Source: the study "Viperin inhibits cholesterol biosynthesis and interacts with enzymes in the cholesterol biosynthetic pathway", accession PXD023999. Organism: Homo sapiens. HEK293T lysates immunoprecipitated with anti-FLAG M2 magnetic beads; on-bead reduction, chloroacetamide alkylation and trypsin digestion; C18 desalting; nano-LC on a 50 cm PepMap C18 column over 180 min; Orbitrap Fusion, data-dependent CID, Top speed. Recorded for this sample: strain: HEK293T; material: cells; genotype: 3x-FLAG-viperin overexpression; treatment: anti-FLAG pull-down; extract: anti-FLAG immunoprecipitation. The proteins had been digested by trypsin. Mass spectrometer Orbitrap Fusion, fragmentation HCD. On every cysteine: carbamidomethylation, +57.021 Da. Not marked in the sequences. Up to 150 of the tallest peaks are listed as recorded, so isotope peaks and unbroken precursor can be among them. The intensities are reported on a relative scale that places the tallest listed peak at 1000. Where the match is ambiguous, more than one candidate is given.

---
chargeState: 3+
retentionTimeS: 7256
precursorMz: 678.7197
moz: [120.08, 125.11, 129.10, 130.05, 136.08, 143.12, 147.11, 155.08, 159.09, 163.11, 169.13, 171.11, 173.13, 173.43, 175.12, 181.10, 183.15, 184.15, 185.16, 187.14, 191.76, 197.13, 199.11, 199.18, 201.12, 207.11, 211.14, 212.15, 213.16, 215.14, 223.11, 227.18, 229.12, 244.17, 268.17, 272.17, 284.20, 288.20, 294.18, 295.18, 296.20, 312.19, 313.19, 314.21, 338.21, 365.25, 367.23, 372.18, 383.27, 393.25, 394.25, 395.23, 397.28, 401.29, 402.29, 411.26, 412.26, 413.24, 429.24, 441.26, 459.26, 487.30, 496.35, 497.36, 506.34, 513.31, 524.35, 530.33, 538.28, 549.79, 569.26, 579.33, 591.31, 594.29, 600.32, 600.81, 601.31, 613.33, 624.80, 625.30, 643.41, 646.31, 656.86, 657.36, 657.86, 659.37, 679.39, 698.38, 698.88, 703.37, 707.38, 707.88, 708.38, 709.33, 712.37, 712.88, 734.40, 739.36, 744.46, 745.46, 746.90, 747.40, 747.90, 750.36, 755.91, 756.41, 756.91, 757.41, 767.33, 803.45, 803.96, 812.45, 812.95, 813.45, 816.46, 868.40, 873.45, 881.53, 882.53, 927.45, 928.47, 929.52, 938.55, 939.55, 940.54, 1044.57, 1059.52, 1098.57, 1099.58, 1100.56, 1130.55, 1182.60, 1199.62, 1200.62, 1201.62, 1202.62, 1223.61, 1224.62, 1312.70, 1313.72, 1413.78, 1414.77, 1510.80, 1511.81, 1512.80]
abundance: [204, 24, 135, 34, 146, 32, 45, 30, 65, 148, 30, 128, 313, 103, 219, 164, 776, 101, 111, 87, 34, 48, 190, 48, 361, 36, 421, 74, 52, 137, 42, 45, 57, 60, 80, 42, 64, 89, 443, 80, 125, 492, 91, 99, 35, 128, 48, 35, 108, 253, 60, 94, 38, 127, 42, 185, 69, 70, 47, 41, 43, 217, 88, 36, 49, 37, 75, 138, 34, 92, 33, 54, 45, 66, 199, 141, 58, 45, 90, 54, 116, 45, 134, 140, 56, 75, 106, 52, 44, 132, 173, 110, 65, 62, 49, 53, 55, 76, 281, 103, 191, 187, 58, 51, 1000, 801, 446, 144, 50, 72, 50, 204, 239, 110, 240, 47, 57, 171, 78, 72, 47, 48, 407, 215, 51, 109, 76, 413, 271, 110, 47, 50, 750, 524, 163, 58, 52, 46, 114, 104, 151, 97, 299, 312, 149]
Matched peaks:
mz,ion
175.12,y1 +R
288.20,y2 +L
401.29,y3 +I
530.33,y4 +E
643.41,y5 +I
744.46,y6 +T
881.53,y7 +H
441.26,y7 2+
938.55,y8 +G
1098.57,y9 +C
549.79,y9 2+
1199.62,y10 +T
600.32,y10 2+
1312.70,y11 +I
656.86,y11 2+
707.38,y12 2+ +T
1510.80,y13 +P
755.91,y13 2+
812.45,y14 2+ +L
211.14,b2 +PL
312.19,b3 +T
411.26,b4 +V
524.35,b5 +L
513.31,y4-NH3
1182.60,y10-NH3
591.31,y10-H2O 2+
698.38,y12-H2O 2+
746.90,y13-H2O 2+
803.45,y14-H2O 2+
294.18,b3-H2O
393.25,b4-H2O
506.34,b5-H2O
183.15,a2
284.20,a3
383.27,a4
496.35,a5
171.11,internal PT-CO
173.13,internal TV-CO
181.10,internal PT-H2O
185.16,internal VL-CO
187.14,internal LT-CO
197.13,internal LT-H2O
199.11,internal PT
199.18,internal IL-CO
201.12,internal TV
213.16,internal VL
215.14,internal LT
227.18,internal IL
296.20,internal LTV-H2O
314.21,internal LTV
413.24,internal PTIT
184.15,a2 M+1
212.15,b2 M+1
295.18,b3-H2O M+1
313.19,b3 M+1
394.25,b4-H2O M+1
402.29,y3 M+1
412.26,b4 M+1
497.36,a5 M+1
657.36,y11 2+ M+1
657.86,y11 2+ M+2
698.88,y12-H2O 2+ M+1
707.88,y12 2+ M+1
708.38,y12 2+ M+2
745.46,y6 M+1
747.40,y13-H2O 2+ M+1
747.90,y13-H2O 2+ M+2
756.41,y13 2+ M+1
756.91,y13 2+ M+2
757.41,y13 2+ M+3
812.95,y14 2+ M+1
813.45,y14 2+ M+2
882.53,y7 M+1
939.55,y8 M+1
1099.58,y9 M+1
1200.62,y10 M+1
1511.81,y13 M+1
ID: PLTVLPTITCGHTIEILR
Posterior probability: 0.99
Close rivals: none
Calculated monoisotopic mass: 2033.1343 Da
Precursor error: +1.4 ppm
Cleavages seen: 16 of 17
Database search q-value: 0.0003
Protein match: Cystathionine beta-synthase (CBS, P35520)
Residues: 422-439
Neutral mass: 2033.137 Da
Termini: one end was not made by the enzyme